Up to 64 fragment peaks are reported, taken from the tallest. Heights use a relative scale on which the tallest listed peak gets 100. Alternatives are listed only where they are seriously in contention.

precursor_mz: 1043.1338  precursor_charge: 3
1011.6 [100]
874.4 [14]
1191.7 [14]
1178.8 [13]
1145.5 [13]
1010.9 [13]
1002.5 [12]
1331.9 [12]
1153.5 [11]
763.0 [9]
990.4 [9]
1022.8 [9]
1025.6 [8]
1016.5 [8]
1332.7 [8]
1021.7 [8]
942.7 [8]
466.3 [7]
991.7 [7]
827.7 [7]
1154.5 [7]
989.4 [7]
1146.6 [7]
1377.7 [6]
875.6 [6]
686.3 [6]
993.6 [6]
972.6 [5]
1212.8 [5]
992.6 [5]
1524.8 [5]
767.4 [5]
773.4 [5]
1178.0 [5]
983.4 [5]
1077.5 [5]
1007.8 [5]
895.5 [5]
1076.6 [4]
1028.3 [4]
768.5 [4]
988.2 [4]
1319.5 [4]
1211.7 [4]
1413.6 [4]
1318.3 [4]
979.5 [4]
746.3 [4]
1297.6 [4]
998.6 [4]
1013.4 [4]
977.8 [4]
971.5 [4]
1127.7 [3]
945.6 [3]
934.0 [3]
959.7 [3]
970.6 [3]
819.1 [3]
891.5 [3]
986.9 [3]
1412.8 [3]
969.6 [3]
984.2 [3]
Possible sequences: {"(+229.16)-Q(-17.03)VYEEEYGSNLEDDVVGDTSGYYQR": "outside chance, 25%", "(+229.16)-QVYEEEYGSN(-17.03)LEDDVVGDTSGYYQR": "outside chance, 10%", "other": "favoured, 65%"}
The peaks do not settle the modification site.
Precursor neutral mass: 3126.380 Da
Peak labels (first sequence): 466.3 (y3) | 686.3 (y5) | 763.0 (b11(2+)) | 773.4 (y6) | 874.4 (y7) | 875.6 (y7 M+1) | 959.7 (y17(2+)) | 989.4 (y8) | 990.4 (b6) | 1145.5 (y10) | 1146.6 (y10 M+1) | 1153.5 (b7) | 1154.5 (b7 M+1) | 1178.0 (b19(2+)) | 1297.6 (b9) | 1331.9 (b22(2+)) | 1524.8 (b11)

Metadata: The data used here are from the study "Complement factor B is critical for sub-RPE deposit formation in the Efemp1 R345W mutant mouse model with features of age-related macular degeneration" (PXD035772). The biological source of the sample is Mus musculus. Whole eyes minus lens; reduction, alkylation, ethanol-chloroform precipitation, trypsin digestion, TMT11 labelling, pooled, high-pH reversed-phase fractionation into 12 fractions, SPS-MS3 on Orbitrap Fusion Lumos. The enzyme used for digestion was trypsin. Instrument: Orbitrap Fusion Lumos; fragmentation: CID. The fragment scans are low resolution (about ±0.5 m/z).